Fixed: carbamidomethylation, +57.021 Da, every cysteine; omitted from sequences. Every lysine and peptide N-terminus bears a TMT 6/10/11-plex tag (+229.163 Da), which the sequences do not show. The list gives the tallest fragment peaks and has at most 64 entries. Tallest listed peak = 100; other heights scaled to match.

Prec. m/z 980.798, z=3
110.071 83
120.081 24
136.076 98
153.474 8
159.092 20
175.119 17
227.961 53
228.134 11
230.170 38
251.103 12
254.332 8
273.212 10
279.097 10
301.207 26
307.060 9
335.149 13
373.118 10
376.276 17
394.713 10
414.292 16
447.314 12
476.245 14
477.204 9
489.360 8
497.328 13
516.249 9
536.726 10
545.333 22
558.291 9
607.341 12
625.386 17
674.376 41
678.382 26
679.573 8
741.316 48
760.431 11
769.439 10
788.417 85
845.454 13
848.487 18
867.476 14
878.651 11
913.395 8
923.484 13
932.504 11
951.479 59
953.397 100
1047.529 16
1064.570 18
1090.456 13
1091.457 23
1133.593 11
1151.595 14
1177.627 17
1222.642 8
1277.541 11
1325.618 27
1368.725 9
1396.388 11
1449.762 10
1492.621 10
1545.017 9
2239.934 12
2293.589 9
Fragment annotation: 953.397: y7+ | 136.076: imm(Y) | 788.417: b5+ | 110.071: imm(H) | 951.479: b6+ | 741.316: y5+ | 674.376: b4+ | 230.170: intact tag | 301.207: b1+ | 120.081: imm(F) | 545.333: b3+ | 159.092: imm(W) | 1064.570: b7+ | 175.119: y1+ | 414.292: b2+ | 1047.529: b7-NH3+ | 1151.595: b8+ | 1090.456: y8+ | 335.149: y2+ | 923.484: a6+ | 228.134: LN internal | 1133.593: b8-H2O+ | 1449.762: b11+ | 373.118: PDC internal | 273.212: a1+ | 536.726: y8-H2O++ | 477.204: y7++ | 1222.642: b9+
ID: AIMENYISALNSQWHPDCFVCR (99%)
PTMs: only the fixed ones
Molecular formula: C126[13C]4H195N34[15N]O37S3
Monoisotopic mass: 2939.3720 Da
Share of listed intensity explained: 63%
Backbone bonds with an ion: 15 of 21
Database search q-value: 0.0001
Observed mass: 2939.372 Da

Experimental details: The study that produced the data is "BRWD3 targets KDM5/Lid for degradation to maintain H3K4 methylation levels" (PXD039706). The sample derives from Drosophila melanogaster. The sample: material: embryos; time: 18-24 h after egg laying; extract: anti-HA immunoprecipitation; mixed conditions: BRWD3-HA IP and Oregon-R control IP, 3 replicates each. Digestion was done with trypsin. Instrument: Orbitrap Fusion; fragmentation: HCD.